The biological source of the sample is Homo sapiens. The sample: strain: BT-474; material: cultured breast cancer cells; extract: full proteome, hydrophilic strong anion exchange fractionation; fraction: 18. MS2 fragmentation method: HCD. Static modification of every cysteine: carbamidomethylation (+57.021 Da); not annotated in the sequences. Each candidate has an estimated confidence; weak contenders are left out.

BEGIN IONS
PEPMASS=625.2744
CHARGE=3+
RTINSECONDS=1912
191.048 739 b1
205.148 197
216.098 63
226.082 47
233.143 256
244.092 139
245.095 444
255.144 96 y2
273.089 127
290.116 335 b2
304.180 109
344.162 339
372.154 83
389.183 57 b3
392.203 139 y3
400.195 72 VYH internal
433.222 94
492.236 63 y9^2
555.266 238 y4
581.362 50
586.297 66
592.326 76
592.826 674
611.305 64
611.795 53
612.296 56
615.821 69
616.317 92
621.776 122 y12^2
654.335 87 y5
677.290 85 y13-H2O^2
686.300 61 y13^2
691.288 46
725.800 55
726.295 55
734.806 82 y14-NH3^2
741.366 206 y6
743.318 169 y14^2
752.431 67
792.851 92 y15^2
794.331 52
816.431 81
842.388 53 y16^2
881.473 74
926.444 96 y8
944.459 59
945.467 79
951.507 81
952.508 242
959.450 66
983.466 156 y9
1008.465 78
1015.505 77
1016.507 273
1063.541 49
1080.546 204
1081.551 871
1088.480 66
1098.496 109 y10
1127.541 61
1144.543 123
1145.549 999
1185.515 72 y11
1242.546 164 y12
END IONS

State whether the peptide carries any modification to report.
Yes, it carries carbamylation on the N-terminus and oxidation on M1.

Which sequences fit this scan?
[+43.0058]-M[+15.9949]VVNEGSDGGQSVYHVH 0.99